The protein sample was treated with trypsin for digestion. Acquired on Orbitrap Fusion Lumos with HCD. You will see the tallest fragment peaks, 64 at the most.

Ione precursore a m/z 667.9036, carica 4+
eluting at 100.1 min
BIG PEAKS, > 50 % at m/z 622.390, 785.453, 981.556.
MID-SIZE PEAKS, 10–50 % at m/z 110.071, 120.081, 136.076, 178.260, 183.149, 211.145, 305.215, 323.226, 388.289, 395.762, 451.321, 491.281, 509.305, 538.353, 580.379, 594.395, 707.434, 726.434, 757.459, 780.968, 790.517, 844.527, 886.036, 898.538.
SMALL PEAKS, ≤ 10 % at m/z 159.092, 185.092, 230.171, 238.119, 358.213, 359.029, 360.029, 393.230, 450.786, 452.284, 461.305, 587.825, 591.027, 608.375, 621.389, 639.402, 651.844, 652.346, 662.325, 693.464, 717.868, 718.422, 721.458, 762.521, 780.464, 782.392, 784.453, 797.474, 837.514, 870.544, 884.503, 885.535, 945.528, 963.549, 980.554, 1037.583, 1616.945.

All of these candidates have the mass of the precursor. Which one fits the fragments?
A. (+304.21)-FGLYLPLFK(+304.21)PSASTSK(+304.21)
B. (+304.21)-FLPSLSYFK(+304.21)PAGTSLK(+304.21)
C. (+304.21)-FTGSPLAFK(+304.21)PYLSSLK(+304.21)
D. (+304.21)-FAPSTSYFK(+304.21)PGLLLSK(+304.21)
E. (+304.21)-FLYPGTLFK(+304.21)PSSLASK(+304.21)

A - (+304.21)-FGLYLPLFK(+304.21)PSASTSK(+304.21). b and y ion matches: 19 for A, 2 for B, 2 for C, 3 for D and 3 for E.

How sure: firm, 99%
Explained peaks: 451.321 = y1, 538.353 = y2, 639.402 = y3, 726.434 = y4, 797.474 = y5, 884.503 = y6, 981.556 = y7, 491.281 = y7^2+, 707.434 = y8^2+, 780.968 = y9^2+, 837.514 = y10^2+, 886.036 = y11^2+, 591.027 = y11^3+, 452.284 = b1, 509.305 = b2, 622.390 = b3, 785.453 = b4, 898.538 = b5, 844.527 = b9^2+, 621.389 = y3-H2O, 963.549 = y7-H2O, 594.395 = a3, 757.459 = a4, 870.544 = a5, 183.149 = internal LP-CO, 185.092 = internal PS, 211.145 = internal LP, 358.213 = internal PLF, 580.379 = internal FK(+304.21), 693.464 = internal LFK(+304.21), 790.517 = internal PLFK(+304.21), 120.081 = immonium F, 136.076 = immonium Y, 305.215 = intact tag